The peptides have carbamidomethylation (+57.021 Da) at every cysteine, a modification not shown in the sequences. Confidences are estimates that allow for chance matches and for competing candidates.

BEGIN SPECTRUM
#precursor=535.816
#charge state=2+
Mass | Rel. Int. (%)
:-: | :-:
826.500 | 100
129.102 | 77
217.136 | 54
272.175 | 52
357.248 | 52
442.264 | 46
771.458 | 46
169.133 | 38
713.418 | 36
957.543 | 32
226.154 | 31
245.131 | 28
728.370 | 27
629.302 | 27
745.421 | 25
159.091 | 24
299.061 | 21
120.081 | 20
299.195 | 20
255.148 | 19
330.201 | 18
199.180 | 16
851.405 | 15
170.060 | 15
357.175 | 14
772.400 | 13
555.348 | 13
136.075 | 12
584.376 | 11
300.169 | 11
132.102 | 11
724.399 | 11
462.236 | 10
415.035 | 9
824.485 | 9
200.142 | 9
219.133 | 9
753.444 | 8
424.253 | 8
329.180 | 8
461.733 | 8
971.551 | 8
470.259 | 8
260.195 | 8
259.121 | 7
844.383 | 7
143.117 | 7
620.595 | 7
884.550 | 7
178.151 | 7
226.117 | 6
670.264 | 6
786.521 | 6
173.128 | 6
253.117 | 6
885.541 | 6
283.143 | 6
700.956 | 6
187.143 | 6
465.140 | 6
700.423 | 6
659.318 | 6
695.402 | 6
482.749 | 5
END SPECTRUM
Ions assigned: y1 = 132.10; y2 = 260.20; y3 = 357.25; y5 = 584.38; y6 = 713.42; y7 = 826.50; y8 = 957.54; b2 = 245.13; y6-H2O = 695.40; a2 = 217.14; IEN internal = 357.18; IENL internal = 470.26
Call: LMIENLPKL
Probability correct: 99%
Modifications: none
Calculated monoisotopic mass: 1069.6206 Da
Explained intensity: 31%
Neutral mass: 1069.617 Da
Order taken from the database: N5-L6

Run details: Conditions of this sample: organism: Homo sapiens infected with Mycobacterium bovis BCG; strain: THP-1; material: macrophage-like cells (PMA-differentiated); treatment: infection with BCG-GFP; extract: HLA class I-bound peptides (W6/32 immunoprecipitation); fraction: pooled odd HPLC fractions. Keep in mind that nobody digested this sample with a protease before measuring it. The data come from Orbitrap Fusion Lumos.